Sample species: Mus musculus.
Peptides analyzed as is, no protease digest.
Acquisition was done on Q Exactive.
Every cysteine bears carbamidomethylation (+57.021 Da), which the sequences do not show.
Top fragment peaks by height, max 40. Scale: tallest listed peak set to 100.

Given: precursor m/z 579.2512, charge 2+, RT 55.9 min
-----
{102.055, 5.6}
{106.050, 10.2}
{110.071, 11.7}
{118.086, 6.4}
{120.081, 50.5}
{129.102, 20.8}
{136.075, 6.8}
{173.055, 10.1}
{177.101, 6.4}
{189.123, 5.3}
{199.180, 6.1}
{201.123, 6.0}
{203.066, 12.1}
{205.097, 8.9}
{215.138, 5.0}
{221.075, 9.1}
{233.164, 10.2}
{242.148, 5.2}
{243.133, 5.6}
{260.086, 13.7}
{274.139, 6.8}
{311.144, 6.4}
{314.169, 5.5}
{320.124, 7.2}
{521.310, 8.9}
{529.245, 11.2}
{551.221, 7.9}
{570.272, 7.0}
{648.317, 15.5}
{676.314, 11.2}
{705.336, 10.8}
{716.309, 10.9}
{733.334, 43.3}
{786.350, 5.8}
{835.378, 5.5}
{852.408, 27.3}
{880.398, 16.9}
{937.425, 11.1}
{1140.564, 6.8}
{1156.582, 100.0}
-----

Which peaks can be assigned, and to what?
120.081 -> imm. F, 733.334 -> b8, 852.408 -> a9, 880.398 -> b9, 648.317 -> a7, 260.086 -> y3-18, 203.066 -> y2-18, 676.314 -> b7, 529.245 -> b6, 937.425 -> b10, 716.309 -> b8-17, 705.336 -> a8, 106.050 -> y1, 221.075 -> y2, 320.124 -> internal FGD

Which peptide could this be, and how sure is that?
SGRGGNFGFGDS (99%)

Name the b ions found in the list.
b6, b7, b8, b9 and b10.

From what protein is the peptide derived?
Heterogeneous nuclear ribonucleoproteins A2/B1 (Hnrnpa2b1, O88569), residues 201 to 212.